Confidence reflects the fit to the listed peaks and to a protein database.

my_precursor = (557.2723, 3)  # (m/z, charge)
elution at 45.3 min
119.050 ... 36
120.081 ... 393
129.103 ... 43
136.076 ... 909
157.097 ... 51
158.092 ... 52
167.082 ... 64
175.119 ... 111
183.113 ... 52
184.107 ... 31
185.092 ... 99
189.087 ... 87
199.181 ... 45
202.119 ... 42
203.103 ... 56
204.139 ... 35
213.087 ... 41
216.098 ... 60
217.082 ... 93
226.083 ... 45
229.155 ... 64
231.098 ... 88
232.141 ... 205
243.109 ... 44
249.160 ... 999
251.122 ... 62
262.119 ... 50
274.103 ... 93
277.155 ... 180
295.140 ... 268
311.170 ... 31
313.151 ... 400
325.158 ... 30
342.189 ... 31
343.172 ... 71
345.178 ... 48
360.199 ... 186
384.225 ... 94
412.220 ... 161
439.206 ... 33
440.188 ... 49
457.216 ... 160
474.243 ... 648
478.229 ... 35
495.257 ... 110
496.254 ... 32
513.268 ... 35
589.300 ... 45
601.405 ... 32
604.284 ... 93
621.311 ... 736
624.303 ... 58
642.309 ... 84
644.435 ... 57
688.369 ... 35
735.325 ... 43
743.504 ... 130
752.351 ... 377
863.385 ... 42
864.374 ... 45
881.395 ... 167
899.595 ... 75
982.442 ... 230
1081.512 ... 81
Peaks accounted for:
175.119: y1
232.141: y2
360.199: y3
474.243: y4
621.311: y5
752.351: y6
881.395: y7
982.442: y8
1081.512: y9
277.155: b2
589.300: b5
688.369: b6
158.092: y1-NH3
342.189: y3-H2O
343.172: y3-NH3
457.216: y4-NH3
604.284: y5-NH3
735.325: y6-NH3
863.385: y7-H2O
864.374: y7-NH3
249.160: a2
157.097: int(PS-CO)
167.082: int(PS-H2O)
185.092: int(PS)
203.103: int(TE-CO)
213.087: int(TE-H2O)
216.098: int(SQ)
231.098: int(TE)
243.109: int(NQ)
262.119: int(FN)
295.140: int(PSQ-H2O)
313.151: int(PSQ)
412.220: int(PSQV)
513.268: int(PSQVT)
642.309: int(PSQVTE)
120.081: F immonium
136.076: Y immonium
Suggested sequence: YLPSQVTEMFNQGR (0.99)
Monoisotopic mass: 1668.7930 Da | Share of listed intensity explained: 83% | Bonds covered: 10 of 13 | Protein: WD repeat domain phosphoinositide-interacting protein 2 (WIPI2, Q9Y4P8) | Location: 305-318 | Organism: Homo sapiens | Order not shown by the fragments: Y1-L2, P3-Q5

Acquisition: Source species: Homo sapiens. Peptide fragmentation: HCD.